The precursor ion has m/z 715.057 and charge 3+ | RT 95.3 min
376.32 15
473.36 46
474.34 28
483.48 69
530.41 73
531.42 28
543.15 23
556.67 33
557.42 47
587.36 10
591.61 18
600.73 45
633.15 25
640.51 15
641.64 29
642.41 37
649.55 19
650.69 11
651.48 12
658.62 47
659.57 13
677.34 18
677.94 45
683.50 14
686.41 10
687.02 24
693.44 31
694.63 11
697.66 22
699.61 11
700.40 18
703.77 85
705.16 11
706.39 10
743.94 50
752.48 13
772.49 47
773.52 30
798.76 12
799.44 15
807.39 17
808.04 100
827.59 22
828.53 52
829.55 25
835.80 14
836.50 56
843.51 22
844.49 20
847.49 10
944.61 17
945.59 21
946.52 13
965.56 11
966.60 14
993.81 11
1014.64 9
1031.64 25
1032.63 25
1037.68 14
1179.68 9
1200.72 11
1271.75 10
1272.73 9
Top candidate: [+229.1629]-EDLLQHFSTANQGPK[+229.1629]
Confidence: 99%
Chemical formula: C89[13C]8H153N23[15N]2O29; Calculated mass: 2142.1475 Da; Cleavages seen: 11 of 14; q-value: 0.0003; Measured neutral mass: 2142.149 Da
Peak annotations:
376.32 15 y1
473.36 46 y2
474.34 28 none
483.48 69 b6 2+
530.41 73 y3
531.42 28 y3 isotope
543.15 23 none
556.67 33 none
557.42 47 none
587.36 10 b3
591.61 18 b8-H2O 2+
600.73 45 b8 2+
633.15 25 none
640.51 15 none
641.64 29 none
642.41 37 none
649.55 19 none
650.69 11 none
651.48 12 none
658.62 47 y10 2+
659.57 13 none
677.34 18 none
677.94 45 none
683.50 14 none
686.41 10 b10 2+
687.02 24 none
693.44 31 none
694.63 11 none
697.66 22 none
699.61 11 none
700.40 18 b4
703.77 85 none
705.16 11 none
706.39 10 none
743.94 50 none
752.48 13 none
772.49 47 y5
773.52 30 y5 isotope
798.76 12 none
799.44 15 none
807.39 17 b12 2+
808.04 100 none
827.59 22 none
828.53 52 b5
829.55 25 b5 isotope
835.80 14 y13 2+ or b13 2+
836.50 56 none
843.51 22 y6
844.49 20 none
847.49 10 none
944.61 17 y7
945.59 21 none
946.52 13 none
965.56 11 b6
966.60 14 none
993.81 11 none
1014.64 9 y8-NH3
1031.64 25 y8
1032.63 25 none
1037.68 14 none
1179.68 9 none
1200.72 11 none
1271.75 10 none
1272.73 9 none

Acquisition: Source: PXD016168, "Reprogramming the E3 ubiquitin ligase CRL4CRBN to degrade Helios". The sample was sourced from Homo sapiens. Recorded for this sample: run type: fraction series; strain: Jurkat; material: cells; health: T-cell acute lymphoblastic leukemia cell line; time: 4 hours; tmt channels: vehicle (DMSO) x3, ALV1 1 µM, ALV2 1 µM; fraction: 22. Digestion: trypsin. Measured on Orbitrap Fusion Lumos (CID). Fragment tolerance: 0.5 m/z.